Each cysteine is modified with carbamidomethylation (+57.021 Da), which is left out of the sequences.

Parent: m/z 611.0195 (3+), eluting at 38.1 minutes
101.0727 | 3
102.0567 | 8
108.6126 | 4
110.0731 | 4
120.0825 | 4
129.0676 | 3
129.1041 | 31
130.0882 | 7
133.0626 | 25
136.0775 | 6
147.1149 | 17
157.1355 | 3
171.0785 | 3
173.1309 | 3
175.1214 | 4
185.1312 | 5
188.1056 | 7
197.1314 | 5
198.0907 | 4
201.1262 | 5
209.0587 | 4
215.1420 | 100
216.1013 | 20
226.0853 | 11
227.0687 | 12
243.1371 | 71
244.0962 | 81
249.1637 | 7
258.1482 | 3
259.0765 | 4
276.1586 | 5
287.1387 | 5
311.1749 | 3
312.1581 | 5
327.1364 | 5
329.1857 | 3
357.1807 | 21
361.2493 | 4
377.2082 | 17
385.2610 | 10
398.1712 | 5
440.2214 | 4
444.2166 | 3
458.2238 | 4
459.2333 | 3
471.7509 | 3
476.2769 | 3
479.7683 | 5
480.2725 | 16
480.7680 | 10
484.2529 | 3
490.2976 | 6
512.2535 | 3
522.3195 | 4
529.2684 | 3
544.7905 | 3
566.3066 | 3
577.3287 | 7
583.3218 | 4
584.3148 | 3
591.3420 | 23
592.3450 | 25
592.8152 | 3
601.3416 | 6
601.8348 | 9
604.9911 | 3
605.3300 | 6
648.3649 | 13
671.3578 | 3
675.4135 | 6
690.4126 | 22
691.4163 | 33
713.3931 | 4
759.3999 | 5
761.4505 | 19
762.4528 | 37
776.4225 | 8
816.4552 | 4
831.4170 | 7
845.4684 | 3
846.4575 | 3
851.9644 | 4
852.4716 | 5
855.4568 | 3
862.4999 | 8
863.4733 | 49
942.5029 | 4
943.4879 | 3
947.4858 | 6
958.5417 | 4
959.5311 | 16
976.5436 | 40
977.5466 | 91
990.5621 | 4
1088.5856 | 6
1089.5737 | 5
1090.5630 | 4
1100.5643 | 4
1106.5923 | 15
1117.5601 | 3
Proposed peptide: KAGVDIEKSDITTVQVK (good)
Modified residues: none
Chemical formula: C79H139N21O28
Calculated monoisotopic mass: 1830.0098 Da
Mass error: +14.6 ppm
From protein: Phosphate/phosphite/phosphonate ABC transporter substrate-binding protein (RAK27_07230, A0AAW9JT57)
Protein positions: 181-197
Protein's organism: Carnobacterium maltaromaticum
Identified fragments: 101.0727 = imm(Q), 102.0567 = imm(E), 120.0825 = b3-18^2, 129.1041 = y1-18, 130.0882 = y1-17, 147.1149 = y1, 671.3578 = b13-17^2, 675.4135 = y6, 713.3931 = b7, 816.4552 = y15^2, 990.5621 = y9
Looks chimeric with: LENTAVTLTEK, 2+, precursor 609.84. Ions: 243.1371 = b2, 276.1586 = y2, 357.1807 = b3, 377.2082 = y3, 490.2976 = y4, 529.2684 = b5, 591.3420 = y5, 690.4126 = y6, 761.4505 = y7, 862.4999 = y8, 976.5436 = y9

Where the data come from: Sample conditions: material: bacterial cells; medium: meat simulation medium; time: exponential growth phase. Cleavage enzyme: trypsin. Instrument and fragmentation method: Q Exactive HF-X, HCD.